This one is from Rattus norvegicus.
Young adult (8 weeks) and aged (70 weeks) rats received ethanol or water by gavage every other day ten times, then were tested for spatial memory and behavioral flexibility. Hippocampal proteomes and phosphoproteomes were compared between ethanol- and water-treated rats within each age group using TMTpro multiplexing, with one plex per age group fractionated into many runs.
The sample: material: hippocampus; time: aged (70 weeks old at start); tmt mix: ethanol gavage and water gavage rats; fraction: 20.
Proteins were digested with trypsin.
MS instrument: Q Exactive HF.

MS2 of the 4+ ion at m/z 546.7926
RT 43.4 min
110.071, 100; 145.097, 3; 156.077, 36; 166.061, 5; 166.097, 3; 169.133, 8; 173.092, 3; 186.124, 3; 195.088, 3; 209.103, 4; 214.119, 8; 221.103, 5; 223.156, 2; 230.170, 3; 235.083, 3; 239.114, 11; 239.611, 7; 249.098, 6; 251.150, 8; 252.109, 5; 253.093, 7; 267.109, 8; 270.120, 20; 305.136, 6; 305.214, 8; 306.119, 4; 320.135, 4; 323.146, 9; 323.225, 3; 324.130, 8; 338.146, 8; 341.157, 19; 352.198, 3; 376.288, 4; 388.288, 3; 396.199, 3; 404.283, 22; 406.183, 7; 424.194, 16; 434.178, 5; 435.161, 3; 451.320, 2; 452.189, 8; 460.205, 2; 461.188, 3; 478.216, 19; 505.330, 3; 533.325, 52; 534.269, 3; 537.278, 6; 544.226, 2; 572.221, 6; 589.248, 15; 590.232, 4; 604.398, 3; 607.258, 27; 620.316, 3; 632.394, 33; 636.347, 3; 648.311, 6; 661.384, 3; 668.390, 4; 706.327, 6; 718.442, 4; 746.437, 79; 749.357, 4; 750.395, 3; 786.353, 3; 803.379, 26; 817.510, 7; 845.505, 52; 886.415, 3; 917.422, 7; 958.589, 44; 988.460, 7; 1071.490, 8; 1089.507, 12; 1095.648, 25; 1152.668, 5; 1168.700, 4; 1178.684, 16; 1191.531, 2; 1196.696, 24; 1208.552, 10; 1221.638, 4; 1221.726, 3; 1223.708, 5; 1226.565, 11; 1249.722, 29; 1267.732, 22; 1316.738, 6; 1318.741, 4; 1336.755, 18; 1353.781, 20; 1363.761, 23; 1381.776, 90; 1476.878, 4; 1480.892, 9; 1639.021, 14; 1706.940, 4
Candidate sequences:
  [TMTpro]-VEVNVIHTANPVEHANH: 0.99
Modifications: a TMTpro tag on the N-terminus | Formula: C89[13C]7H151N27[15N]2O29 | Source protein: Calsyntenin-1 (Clstn1, Q6Q0N0) | Location: 779-795 | Protein's organism: Rattus norvegicus | Order taken from the database: none
Fragment ions:
imm. H 110.071
int(TA-CO) 145.097
y1 156.077
int(TA) 173.092
int(VN-CO) 186.124
int(HA) 209.103
int(VN) 214.119
int(HT-H2O) 221.103
int(IH-CO) 223.156
int(HT) 239.114
y4^2 239.611
int(EH-H2O) 249.098
int(IH) 251.150
y2-H2O 252.109
y2-NH3 253.093
int(EH) 267.109
y2 270.120
cleaved tag 305.214
int(EHA-H2O) 320.135
y3-H2O 323.146
y3-NH3 324.130
int(EHA) 338.146
y3 341.157
int(IHT) 352.198
a1 376.288
b1 404.283
int(HTAN) 424.194
int(EHAN) 452.189
y4-H2O 460.205
y4-NH3 461.188
y4 478.216
a2 505.330
b2 533.325
int(PVEHA) 534.269
y5-H2O 589.248
y5-NH3 590.232
a3 604.398
y5 607.258
b3 632.394
int(PVEHAN) 648.311
y6 706.327
a4 718.442
b4 746.437
y7-NH3 786.353
y7 803.379
a5 817.510
b5 845.505
y8 917.422
b6 958.589
y9 988.460
y10-H2O 1071.490
y10 1089.507
b7 1095.648
a8 1168.700
b8-H2O 1178.684
b8 1196.696
y11-H2O 1208.552
y11 1226.565
b9-H2O 1249.722
b9 1267.732
a10 1353.781
b10-H2O 1363.761
b10 1381.776
b13 1706.940